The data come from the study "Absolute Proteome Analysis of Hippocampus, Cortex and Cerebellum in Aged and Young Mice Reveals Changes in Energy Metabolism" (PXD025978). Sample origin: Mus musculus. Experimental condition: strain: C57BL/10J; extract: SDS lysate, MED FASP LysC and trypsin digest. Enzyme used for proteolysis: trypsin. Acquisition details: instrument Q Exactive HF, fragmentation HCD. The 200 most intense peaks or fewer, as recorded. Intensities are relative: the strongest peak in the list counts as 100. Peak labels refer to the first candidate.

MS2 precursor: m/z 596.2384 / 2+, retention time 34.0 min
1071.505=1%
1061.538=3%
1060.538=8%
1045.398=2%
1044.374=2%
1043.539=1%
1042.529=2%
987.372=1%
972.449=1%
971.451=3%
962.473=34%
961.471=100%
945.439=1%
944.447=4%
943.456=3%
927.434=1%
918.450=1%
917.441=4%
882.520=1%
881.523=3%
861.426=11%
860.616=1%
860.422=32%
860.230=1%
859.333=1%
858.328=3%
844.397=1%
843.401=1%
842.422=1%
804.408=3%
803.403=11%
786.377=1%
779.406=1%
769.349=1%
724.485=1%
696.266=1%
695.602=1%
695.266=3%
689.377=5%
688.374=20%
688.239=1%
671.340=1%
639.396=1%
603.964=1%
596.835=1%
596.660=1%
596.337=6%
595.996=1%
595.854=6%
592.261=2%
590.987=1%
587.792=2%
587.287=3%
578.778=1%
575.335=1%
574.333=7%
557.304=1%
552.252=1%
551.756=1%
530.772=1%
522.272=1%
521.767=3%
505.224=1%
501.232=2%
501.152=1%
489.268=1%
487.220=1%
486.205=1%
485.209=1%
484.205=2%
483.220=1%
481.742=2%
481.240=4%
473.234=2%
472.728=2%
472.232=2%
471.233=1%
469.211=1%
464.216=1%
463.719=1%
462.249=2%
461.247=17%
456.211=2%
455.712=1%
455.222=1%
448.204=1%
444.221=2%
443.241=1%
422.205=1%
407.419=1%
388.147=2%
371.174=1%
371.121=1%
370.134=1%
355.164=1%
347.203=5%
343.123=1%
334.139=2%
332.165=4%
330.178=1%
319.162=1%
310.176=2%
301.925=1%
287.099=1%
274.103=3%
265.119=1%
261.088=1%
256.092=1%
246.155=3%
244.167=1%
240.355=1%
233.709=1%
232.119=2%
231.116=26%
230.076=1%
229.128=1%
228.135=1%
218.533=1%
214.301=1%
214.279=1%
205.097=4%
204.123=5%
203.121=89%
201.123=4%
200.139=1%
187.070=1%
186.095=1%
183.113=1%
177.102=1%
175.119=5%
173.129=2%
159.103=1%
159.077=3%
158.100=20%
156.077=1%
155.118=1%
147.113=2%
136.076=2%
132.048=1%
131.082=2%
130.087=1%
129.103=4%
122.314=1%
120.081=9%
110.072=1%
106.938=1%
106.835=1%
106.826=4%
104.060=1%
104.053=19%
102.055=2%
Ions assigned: 147.113 -> y1 +K | 319.162 -> y3 +DG | 448.204 -> y4 +E | 505.224 -> y5 +G | 592.261 -> y6 +S | 695.266 -> y7 +C | 858.328 -> y8 +Y | 987.372 -> y9 +E | 205.097 -> b2 +FG | 334.139 -> b3 +E | 129.103 -> y1-H2O | 130.087 -> y1-NH3 | 177.102 -> a2 | 102.055 -> immonium E | 120.081 -> immonium F | 136.076 -> immonium Y | 696.266 -> y7 isotope | 859.333 -> y8 isotope
Top hit: FGEYCSGEDGK, 90%
Modified residues: none
Molecular formula: C50H70N12O20S
Theoretical neutral mass: 1190.4550 Da
Mass error: +6.1 ppm
Explained intensity: 7%
Bond coverage: 8 of 10
Probable co-eluting peptide: MVTGDNINTAR [z=2] - 175.119 -> y1 | 231.116 -> b2 | 246.155 -> y2 | 332.165 -> b3 | 347.203 -> y3 | 461.247 -> y4 | 574.333 -> y5 | 688.374 -> y6 | 803.403 -> y7 | 860.422 -> y8 | 961.471 -> y9 | 1060.538 -> y10